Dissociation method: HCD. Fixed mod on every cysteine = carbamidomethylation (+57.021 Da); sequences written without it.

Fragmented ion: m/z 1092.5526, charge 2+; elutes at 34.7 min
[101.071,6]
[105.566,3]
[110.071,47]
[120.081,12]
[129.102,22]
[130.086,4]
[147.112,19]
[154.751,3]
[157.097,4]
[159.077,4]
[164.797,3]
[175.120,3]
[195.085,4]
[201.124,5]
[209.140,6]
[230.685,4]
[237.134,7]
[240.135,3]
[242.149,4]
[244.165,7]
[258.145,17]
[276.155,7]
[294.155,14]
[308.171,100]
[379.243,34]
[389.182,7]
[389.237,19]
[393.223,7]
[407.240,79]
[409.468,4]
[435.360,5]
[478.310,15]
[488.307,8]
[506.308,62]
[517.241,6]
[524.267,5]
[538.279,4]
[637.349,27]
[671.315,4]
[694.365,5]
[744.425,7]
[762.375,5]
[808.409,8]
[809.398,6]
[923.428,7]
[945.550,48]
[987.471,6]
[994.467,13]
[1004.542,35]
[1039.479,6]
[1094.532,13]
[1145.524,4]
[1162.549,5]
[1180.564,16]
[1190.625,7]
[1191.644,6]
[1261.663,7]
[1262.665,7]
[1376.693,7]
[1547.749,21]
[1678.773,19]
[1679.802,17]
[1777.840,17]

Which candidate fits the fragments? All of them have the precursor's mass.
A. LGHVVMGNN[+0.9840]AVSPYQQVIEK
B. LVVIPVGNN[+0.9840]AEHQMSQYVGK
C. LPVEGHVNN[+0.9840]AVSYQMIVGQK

A; LGHVVMGNN[+0.9840]AVSPYQQVIEK.

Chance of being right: 85%
Peaks accounted for: 101.07 is Q immonium, 110.07 is H immonium, 129.10 is y1-H2O+, 130.09 is y1-NH3+, 147.11 is y1+, 195.09 is GH internal, 209.14 is HV-CO internal, 237.13 is HV internal, 258.15 is y2-H2O+, 276.16 is y2+, 294.16 is GHV internal, 308.17 is b3+, 379.24 is a4+, 389.18 is PYQ internal, 389.24 is y3+, 393.22 is GHVV internal, 407.24 is b4+, 478.31 is a5+, 488.31 is y4+, 506.31 is b5+, 517.24 is PYQQ internal, 538.28 is b11-H2O++, 637.35 is b6+, 694.37 is b7+, 744.43 is y6+, 808.41 is b8+, 923.43 is b9+, 994.47 is b10+, 1004.54 is y8+, 1162.55 is b12-H2O+, 1180.56 is b12+, 1190.63 is y10+, 1261.66 is y11+, 1262.67 is y11+ iso1, 1376.69 is y12+, 1547.75 is y14+, 1678.77 is b16-H2O+, 1679.80 is b16-NH3+, 1777.84 is b17-H2O+